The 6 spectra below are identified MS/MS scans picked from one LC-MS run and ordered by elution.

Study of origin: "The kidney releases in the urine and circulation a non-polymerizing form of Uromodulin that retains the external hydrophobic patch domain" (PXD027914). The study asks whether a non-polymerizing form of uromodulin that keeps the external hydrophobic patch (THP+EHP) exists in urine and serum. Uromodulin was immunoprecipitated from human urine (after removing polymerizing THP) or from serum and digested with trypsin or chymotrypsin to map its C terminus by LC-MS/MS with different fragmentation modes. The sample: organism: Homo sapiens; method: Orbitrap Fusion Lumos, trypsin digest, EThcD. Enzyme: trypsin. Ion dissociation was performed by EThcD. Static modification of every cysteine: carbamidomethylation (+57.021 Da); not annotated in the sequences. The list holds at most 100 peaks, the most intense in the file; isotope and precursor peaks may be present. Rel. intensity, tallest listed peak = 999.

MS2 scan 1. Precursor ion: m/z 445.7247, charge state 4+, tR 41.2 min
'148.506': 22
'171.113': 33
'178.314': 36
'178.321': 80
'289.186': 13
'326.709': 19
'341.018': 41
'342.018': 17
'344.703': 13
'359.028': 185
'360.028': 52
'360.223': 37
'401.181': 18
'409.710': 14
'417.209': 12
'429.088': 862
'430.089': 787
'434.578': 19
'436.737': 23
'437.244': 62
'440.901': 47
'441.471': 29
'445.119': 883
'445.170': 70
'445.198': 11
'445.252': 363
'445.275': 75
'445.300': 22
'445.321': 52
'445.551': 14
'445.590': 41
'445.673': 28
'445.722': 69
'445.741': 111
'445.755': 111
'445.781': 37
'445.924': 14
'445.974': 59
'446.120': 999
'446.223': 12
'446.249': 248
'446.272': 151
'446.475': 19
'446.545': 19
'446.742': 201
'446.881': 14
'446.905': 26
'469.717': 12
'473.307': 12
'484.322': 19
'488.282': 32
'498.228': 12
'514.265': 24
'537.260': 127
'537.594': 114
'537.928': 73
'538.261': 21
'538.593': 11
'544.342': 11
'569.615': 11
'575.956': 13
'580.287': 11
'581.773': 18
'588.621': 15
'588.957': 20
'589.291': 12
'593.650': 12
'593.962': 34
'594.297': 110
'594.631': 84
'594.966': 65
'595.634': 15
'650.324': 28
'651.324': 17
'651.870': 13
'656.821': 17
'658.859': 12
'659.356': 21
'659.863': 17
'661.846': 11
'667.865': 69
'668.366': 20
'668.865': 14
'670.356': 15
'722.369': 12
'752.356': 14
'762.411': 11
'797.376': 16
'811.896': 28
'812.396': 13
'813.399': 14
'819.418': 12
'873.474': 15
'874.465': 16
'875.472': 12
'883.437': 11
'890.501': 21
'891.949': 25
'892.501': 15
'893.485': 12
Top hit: GISGHSMGGHGALVCALR - 99%
Fragment matches:
537.260	y16^3
537.594	y16^3 isotope
537.928	y16^3 2nd isotope
445.722	parent^4
593.962	parent^3
171.113	b2
441.471	parent-NH3^4
811.896	c17^2
538.261	y16^3 3rd isotope
656.821	z13^2
797.376	z16^2
812.396	c17^2 isotope
469.717	c10^2
498.228	c11^2
569.615	z17^3

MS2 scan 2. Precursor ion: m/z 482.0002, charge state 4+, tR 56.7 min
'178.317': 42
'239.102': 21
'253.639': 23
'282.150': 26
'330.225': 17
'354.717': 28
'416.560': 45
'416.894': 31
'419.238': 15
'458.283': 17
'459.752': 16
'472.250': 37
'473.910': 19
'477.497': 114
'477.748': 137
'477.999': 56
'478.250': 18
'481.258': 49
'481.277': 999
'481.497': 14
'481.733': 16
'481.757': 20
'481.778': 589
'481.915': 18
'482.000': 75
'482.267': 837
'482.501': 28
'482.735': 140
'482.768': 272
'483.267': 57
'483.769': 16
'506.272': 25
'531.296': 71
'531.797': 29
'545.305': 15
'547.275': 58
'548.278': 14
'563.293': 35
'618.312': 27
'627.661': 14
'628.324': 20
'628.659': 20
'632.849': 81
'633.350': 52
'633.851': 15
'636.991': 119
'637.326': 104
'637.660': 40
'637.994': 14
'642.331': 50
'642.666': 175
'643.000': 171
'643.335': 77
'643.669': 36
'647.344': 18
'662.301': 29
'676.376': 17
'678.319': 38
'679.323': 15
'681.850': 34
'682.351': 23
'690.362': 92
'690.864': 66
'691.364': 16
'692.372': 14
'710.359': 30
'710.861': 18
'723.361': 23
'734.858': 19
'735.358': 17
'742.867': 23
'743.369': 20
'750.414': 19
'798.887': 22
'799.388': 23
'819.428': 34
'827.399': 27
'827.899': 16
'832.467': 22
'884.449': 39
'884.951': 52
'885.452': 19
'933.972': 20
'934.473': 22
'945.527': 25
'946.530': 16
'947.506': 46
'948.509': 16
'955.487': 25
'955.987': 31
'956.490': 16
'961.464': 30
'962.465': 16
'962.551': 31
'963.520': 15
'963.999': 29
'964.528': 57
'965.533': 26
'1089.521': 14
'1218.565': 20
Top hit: RVGQLHEQLWDGPYAR - 99%
Fragment matches:
477.748	parent-NH3^4
477.497	parent-H2O^4
690.362	c11^2
482.000	parent^4
531.296	b9^2
690.864	c11^2 isotope
547.275	z5
477.999	parent-NH3^4 isotope
884.951	c15^2 isotope
642.331	parent^3
416.560	b10^3
884.449	c15^2
678.319	y6
563.293	y5
681.850	b11^2
416.894	b10^3 isotope
710.359	b12^2
531.797	b9^2 isotope
662.301	z6
354.717	c6^2
827.399	z14^2
282.150	y5^2
506.272	y4
253.639	y4^2
682.351	b11^2 isotope
742.867	y12^2
799.388	z13^2 isotope
798.887	z13^2
1218.565	z10
743.369	y12^2 isotope
885.452	c15^2 2nd isotope
734.858	z12^2
473.910	b12^3
710.861	b12^2 isotope
478.250	parent-NH3^4 2nd isotope
458.283	c4
330.225	c3
735.358	z12^2 isotope
691.364	c11^2 2nd isotope
827.899	z14^2 isotope
419.238	c7^2
679.323	y6 isotope
1089.521	z9
548.278	z5+H

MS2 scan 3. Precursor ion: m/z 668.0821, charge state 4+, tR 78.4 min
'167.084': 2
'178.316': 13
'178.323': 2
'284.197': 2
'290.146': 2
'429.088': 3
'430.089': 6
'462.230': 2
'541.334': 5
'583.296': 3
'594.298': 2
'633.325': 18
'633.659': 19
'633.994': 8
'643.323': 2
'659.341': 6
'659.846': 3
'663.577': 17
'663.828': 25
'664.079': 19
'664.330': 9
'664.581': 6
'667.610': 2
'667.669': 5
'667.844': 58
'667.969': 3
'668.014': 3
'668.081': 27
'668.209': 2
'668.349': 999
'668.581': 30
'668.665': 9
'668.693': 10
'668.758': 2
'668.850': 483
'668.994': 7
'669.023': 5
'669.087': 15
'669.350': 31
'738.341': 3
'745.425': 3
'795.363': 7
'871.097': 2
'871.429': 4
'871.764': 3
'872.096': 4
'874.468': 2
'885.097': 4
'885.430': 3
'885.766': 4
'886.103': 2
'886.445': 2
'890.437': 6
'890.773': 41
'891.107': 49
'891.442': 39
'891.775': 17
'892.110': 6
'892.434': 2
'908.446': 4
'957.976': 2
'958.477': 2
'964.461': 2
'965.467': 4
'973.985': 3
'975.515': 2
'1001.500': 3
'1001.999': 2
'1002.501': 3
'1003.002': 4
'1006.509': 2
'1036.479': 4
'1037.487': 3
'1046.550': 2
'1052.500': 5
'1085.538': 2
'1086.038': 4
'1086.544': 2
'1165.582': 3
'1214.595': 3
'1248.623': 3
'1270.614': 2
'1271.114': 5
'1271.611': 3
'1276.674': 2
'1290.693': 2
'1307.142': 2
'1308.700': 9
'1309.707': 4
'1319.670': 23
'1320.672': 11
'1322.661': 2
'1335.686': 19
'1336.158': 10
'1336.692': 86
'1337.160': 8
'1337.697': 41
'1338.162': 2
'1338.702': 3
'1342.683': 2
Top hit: EPAPIALLGSGASCDAHHISAPEPSGK - 99%
Fragment matches:
668.081	parent^4
663.828	parent-NH3^4
664.079	parent-NH3^4 isotope
663.577	parent-H2O^4
664.330	parent-NH3^4 2nd isotope
664.581	parent-NH3^4 3rd isotope
890.437	parent^3
1271.114	y26^2 isotope
1003.002	c20^2 3rd isotope
1086.038	c22^2 isotope
1001.500	c20^2
1002.501	c20^2 2nd isotope
1214.595	z12
1271.611	y26^2 2nd isotope
1001.999	c20^2 isotope
957.976	c19^2
1086.544	c22^2 2nd isotope
1085.538	c22^2
1270.614	y26^2
958.477	c19^2 isotope
1006.509	z10
Likely interfering peptide: AVISGLGFETADR, 2+, precursor 668.35. Ions: b3 284.197, y2 290.146, y4 462.230, b6 541.334, y6 738.341, b8 745.425, y7 795.363, b9 874.468, y8 908.446, y9 965.467, b10 975.515, b11 1046.550, y10 1052.500, y11 1165.582

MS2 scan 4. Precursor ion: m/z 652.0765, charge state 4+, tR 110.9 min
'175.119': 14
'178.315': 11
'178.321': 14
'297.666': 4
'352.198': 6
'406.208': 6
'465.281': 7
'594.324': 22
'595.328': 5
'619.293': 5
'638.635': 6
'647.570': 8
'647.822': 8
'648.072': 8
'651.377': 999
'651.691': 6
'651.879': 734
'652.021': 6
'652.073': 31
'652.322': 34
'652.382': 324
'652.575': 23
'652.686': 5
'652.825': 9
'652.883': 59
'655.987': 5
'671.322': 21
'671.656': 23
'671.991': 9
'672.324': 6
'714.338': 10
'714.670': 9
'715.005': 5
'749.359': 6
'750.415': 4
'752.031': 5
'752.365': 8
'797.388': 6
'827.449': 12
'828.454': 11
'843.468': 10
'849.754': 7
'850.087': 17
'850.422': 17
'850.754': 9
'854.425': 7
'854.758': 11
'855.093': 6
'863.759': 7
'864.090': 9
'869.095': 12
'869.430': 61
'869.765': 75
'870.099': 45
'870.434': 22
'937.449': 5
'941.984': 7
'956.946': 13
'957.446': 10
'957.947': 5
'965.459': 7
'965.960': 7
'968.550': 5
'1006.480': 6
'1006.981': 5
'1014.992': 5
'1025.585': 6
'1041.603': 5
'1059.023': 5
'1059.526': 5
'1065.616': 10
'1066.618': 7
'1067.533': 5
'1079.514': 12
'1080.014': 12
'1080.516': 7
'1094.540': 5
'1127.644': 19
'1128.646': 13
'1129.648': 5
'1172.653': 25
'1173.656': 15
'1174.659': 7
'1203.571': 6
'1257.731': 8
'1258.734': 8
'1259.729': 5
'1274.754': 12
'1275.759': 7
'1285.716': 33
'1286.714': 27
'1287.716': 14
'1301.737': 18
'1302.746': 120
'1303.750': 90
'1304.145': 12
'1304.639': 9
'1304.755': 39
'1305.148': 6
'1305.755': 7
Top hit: AIQCHNKQELEELFDGVELPVH - 99%
Fragment matches:
652.322	parent^4 isotope
652.073	parent^4
652.575	parent^4 2nd isotope
671.656	b17^3 isotope
594.324	y5
671.322	b17^3
956.946	b16^2
869.095	parent^3
1080.014	c18^2 isotope
1079.514	c18^2
714.338	b18^3
957.446	b16^2 isotope
671.991	b17^3 2nd isotope
652.825	parent^4 3rd isotope
714.670	b18^3 isotope
648.072	parent-NH3^4 isotope
752.365	b19^3 isotope
647.570	parent-H2O^4
647.822	parent-NH3^4
465.281	y4
1080.516	c18^2 2nd isotope
965.459	c16^2
965.960	c16^2 isotope
352.198	y3
672.324	b17^3 3rd isotope
749.359	c12^2
797.388	b13^2
1006.480	b17^2
595.328	y5 isotope
957.947	b16^2 2nd isotope
1059.526	z18^2 isotope
619.293	b15^3
1014.992	c17^2
1006.981	b17^2 isotope
1059.023	z18^2
715.005	b18^3 2nd isotope
752.031	b19^3
297.666	y5^2
750.415	y7

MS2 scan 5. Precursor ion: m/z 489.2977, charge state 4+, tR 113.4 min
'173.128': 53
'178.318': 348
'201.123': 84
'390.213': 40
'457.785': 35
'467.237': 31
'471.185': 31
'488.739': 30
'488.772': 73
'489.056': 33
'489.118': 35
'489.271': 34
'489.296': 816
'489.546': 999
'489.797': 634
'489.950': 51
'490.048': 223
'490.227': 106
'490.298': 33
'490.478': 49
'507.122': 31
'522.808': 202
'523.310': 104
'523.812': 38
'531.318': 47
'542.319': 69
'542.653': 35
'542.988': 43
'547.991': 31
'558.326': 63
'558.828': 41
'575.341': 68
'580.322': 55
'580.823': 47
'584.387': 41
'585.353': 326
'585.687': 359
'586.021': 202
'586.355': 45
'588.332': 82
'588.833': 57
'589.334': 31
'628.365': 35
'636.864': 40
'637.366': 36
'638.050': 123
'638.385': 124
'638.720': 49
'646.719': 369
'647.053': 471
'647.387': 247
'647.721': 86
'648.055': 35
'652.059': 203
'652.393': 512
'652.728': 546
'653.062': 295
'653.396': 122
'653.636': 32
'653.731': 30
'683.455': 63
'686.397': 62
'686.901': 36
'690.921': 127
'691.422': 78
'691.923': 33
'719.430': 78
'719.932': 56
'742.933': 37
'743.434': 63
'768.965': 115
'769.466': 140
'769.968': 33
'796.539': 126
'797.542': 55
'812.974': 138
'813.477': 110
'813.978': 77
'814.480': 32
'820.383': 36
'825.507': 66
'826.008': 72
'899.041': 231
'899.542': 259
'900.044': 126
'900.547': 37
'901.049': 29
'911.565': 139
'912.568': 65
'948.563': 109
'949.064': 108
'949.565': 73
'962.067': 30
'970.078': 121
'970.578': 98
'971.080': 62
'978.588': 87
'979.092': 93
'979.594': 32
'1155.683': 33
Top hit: SLIRPVIDFPKPGVIFR - 99%
Fragment matches:
489.546	parent^4 isotope
489.296	parent^4
489.797	parent^4 2nd isotope
585.687	y15^3 isotope
585.353	y15^3
899.542	c16^2 isotope
899.041	c16^2
490.048	parent^4 3rd isotope
652.059	parent^3
586.021	y15^3 2nd isotope
522.808	z9^2
769.466	c14^2 isotope
911.565	c8
812.974	z14^2
690.921	c12^2
900.044	c16^2 2nd isotope
796.539	c7
768.965	c14^2
813.477	z14^2 isotope
523.310	z9^2 isotope
201.123	b2
588.332	y10^2
719.430	c13^2
691.422	c12^2 isotope
813.978	z14^2 2nd isotope
826.008	c15^2 isotope
542.319	z14^3
575.341	z5
825.507	c15^2
912.568	c8 isotope
743.434	y13^2 isotope
683.455	c6
686.397	z12^2
588.833	y10^2 isotope
719.932	c13^2 isotope
580.322	z10^2
797.542	c7 isotope
173.128	a2
580.823	z10^2 isotope
586.355	y15^3 3rd isotope
542.988	z14^3 2nd isotope
584.387	c5
523.812	z9^2 2nd isotope
742.933	y13^2
900.547	c16^2 3rd isotope
686.901	z12^2 isotope
542.653	z14^3 isotope
769.968	c14^2 2nd isotope
691.923	c12^2 2nd isotope
1155.683	c10
814.480	z14^2 3rd isotope
589.334	y10^2 2nd isotope

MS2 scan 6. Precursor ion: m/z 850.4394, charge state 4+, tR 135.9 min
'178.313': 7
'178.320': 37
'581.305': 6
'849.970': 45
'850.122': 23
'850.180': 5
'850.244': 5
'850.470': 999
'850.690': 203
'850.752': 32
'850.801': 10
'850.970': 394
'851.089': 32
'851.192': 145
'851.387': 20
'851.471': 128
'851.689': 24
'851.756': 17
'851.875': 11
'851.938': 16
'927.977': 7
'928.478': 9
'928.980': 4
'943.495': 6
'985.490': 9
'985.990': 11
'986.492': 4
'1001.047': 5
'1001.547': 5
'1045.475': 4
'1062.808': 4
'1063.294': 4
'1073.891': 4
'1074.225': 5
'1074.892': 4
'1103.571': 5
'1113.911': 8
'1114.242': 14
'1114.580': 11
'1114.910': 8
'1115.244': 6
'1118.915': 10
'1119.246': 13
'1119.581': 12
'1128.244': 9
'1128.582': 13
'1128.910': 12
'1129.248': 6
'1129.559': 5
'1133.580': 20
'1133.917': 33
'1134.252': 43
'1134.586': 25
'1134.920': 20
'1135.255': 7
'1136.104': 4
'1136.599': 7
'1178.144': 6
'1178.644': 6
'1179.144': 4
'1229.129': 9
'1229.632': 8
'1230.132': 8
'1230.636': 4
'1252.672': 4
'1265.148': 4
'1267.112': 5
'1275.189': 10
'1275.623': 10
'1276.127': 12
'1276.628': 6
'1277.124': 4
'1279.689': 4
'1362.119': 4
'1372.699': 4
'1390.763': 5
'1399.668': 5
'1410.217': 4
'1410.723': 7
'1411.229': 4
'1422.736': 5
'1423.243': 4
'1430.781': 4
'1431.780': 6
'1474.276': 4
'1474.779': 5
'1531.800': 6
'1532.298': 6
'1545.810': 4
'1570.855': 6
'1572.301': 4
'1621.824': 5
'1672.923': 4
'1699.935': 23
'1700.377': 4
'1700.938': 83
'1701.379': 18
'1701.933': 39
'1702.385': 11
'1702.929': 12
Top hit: YTGNKDYWKPEDVKIDNLIFAITTDPSVR - 99%
Fragment matches:
1134.252	parent^3 2nd isotope
1133.917	parent^3 isotope
1134.586	parent^3 3rd isotope
1133.580	parent^3
985.990	c16^2 isotope
1229.129	c20^2
928.478	c15^2 isotope
985.490	c16^2
1230.132	c20^2 2nd isotope
1229.632	c20^2 isotope
927.977	c15^2
1410.723	z24^2 isotope
943.495	z9
1431.780	z13+H
1178.144	z21^2
581.305	c5
1178.644	z21^2 isotope
1474.779	z25^2 isotope
1001.047	z18^2
1001.547	z18^2 isotope
1074.225	z28^3 isotope
1399.668	c11
1230.636	c20^2 3rd isotope
928.980	c15^2 2nd isotope
1430.781	z13
1411.229	z24^2 2nd isotope
1545.810	z14
1474.276	z25^2
1045.475	c8
1410.217	z24^2
1179.144	z21^2 2nd isotope
1073.891	z28^3
986.492	c16^2 2nd isotope